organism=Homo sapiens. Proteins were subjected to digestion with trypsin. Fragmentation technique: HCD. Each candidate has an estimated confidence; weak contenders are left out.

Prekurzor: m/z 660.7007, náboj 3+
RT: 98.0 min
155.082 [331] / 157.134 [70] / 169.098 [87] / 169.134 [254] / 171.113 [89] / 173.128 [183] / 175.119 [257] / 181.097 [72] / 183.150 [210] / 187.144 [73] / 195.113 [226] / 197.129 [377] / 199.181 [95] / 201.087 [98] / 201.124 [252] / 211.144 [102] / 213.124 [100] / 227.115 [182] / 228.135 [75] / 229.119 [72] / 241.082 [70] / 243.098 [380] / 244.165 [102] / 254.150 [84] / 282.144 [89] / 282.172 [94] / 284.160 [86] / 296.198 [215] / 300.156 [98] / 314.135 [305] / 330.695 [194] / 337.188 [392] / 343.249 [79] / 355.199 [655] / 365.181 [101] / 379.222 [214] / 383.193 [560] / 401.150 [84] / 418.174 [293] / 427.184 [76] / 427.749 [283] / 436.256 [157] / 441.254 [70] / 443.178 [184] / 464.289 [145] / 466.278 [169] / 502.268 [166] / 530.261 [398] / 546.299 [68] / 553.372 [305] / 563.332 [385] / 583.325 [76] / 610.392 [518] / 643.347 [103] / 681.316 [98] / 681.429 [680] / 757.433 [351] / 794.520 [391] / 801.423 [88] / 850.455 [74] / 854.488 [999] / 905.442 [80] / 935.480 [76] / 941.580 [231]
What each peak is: 175.12 (y1) | 466.28 (y4) | 563.33 (y5) | 282.17 (y5++) | 330.70 (y6++) | 757.43 (y7) | 379.22 (y7++) | 854.49 (y8) | 427.75 (y8++) | 243.10 (b2) | 314.14 (b3) | 443.18 (b4) | 583.33 (PPPPPP internal)
Best candidate: [Acetyl]-AEAEGSSLLLLPPPPPPPR
Certainty: 99%
Matched intensity: 29%
Cleavages seen: 9 of 18
Protein match: Transmembrane protein 222 (TMEM222, Q9H0R3)
Protein positions: 2-20
Protein's organism: Homo sapiens
Order not fixed by the main ion series: A1-E2, G5-L11